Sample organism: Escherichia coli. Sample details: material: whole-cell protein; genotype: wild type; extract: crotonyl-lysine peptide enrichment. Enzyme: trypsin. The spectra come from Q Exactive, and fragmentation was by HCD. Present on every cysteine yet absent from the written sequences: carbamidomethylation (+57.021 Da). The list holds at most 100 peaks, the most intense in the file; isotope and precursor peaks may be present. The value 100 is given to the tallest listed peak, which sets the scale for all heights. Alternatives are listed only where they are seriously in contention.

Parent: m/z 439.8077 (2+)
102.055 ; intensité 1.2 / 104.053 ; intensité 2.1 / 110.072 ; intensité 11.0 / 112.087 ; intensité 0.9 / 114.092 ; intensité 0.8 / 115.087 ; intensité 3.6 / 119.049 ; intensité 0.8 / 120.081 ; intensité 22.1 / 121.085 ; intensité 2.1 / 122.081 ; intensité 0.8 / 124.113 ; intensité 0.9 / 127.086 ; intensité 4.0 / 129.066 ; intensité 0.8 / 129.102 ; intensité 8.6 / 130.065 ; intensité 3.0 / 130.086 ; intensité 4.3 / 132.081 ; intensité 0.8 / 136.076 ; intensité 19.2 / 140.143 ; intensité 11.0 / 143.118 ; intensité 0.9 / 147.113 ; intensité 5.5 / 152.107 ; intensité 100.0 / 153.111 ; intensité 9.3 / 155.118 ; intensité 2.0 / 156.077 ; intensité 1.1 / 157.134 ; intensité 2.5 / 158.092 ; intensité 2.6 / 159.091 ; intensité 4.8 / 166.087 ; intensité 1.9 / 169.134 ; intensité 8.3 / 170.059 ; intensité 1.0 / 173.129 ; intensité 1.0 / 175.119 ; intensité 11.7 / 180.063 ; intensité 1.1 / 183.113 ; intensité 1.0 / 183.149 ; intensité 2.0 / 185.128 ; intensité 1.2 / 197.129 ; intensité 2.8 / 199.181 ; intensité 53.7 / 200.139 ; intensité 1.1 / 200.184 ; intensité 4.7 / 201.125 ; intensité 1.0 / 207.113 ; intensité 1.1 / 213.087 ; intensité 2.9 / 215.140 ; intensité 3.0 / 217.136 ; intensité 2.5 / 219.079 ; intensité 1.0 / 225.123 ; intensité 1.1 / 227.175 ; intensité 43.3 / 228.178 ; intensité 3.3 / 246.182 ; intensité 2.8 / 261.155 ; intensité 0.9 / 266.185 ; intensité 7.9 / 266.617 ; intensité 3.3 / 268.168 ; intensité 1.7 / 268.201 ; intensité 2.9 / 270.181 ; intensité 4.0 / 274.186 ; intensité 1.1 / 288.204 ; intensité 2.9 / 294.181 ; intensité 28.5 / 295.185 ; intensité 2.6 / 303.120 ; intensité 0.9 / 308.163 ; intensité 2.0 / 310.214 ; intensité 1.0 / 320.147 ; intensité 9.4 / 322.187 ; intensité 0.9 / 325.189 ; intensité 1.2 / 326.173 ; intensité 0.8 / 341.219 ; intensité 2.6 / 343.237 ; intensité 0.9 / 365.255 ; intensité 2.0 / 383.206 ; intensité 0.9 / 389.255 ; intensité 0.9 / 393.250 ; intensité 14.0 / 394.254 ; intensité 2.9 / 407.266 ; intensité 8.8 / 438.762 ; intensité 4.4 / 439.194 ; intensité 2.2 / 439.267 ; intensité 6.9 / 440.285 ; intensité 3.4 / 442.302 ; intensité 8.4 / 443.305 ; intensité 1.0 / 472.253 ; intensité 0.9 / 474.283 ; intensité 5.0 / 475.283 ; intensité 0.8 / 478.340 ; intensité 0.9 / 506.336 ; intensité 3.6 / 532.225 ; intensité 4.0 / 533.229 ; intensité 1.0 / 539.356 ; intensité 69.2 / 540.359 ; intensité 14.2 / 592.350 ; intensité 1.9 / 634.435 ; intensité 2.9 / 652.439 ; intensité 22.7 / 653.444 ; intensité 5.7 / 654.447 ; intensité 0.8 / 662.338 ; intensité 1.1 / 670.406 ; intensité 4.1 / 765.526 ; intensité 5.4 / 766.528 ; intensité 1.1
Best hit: ILIPK[Crotonyl]VK
Conf.: almost certain
Elemental formula: C44H79N9O9; Calculated monoisotopic mass: 877.6001 Da; Intensity explained: 44%; Bond coverage: 6 of 6; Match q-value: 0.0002; From protein: Uncharacterized protein YtfK (ytfK, P0ADE2); Species: Escherichia coli; Order not fixed by the main ion series: none
Fragment ions: y1-H2O 129.102; y1-NH3 130.086; y1 147.113; a2 199.181; a2 M+1 200.184; b2 227.175; b2 M+1 228.178; y2 246.182; y4^2 270.181; internal PK[Crotonyl]V 393.250; internal PK[Crotonyl]V M+1 394.254; internal IPK[Crotonyl] 407.266; y3 442.302; y3 M+1 443.305; internal IPK[Crotonyl]V 506.336; y4 539.356; y4 M+1 540.359; y5 652.439; y5 M+1 653.444; y5 M+2 654.447; y6 765.526; y6 M+1 766.528